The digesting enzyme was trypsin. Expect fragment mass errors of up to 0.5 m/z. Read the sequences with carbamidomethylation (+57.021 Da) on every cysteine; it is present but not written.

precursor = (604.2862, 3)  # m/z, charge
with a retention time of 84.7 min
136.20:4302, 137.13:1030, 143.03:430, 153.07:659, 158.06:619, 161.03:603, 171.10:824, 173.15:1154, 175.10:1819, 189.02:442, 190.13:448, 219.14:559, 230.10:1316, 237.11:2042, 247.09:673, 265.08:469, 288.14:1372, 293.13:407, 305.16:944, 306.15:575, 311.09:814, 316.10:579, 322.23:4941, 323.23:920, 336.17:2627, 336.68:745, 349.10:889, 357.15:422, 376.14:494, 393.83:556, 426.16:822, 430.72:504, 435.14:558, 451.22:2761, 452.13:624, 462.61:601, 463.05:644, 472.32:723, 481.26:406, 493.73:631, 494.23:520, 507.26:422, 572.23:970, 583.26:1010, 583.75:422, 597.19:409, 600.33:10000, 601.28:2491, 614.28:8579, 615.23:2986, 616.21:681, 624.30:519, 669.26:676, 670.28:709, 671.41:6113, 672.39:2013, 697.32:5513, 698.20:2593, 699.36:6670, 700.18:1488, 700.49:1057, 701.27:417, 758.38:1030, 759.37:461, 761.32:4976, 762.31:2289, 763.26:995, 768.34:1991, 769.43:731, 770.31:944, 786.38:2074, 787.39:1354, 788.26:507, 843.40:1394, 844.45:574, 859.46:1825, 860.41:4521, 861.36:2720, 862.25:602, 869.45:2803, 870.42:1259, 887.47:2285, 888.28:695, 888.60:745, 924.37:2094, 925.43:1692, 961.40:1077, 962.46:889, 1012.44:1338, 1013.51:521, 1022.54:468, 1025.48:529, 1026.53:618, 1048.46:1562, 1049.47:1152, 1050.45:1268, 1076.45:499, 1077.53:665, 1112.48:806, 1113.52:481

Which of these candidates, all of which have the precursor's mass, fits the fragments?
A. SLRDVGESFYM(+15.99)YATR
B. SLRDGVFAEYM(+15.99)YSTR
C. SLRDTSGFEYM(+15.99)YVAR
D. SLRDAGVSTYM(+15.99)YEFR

Option: D; peptide: SLRDAGVSTYM(+15.99)YEFR.

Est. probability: 0.99
Ion assignments:
| m/z | ion |
|---|---|
| 175.10 | y1 |
| 322.23 | y2 |
| 451.22 | y3 |
| 614.28 | y4 |
| 761.32 | y5 |
| 924.37 | y6 |
| 1025.48 | y7 |
| 1112.48 | y8 |
| 670.28 | y11^2+ |
| 357.15 | b3 |
| 472.32 | b4 |
| 600.33 | b6 |
| 699.36 | b7 |
| 786.38 | b8 |
| 393.83 | b8^2+ |
| 887.47 | b9 |
| 1050.45 | b10 |
| 158.06 | y1-NH3 |
| 305.16 | y2-NH3 |
| 583.26 | b6-NH3 |
| 869.45 | b9-H2O |
| 173.15 | a2 |
| 136.20 | immonium Y |
| 452.13 | y3 isotope |
| 601.28 | b6 isotope |
| 615.23 | y4 isotope |
| 700.18 | b7 isotope |
| 762.31 | y5 isotope |
| 787.39 | b8 isotope |
| 870.42 | b9-H2O isotope |
| 888.28 | b9 isotope |
| 1113.52 | y8 isotope |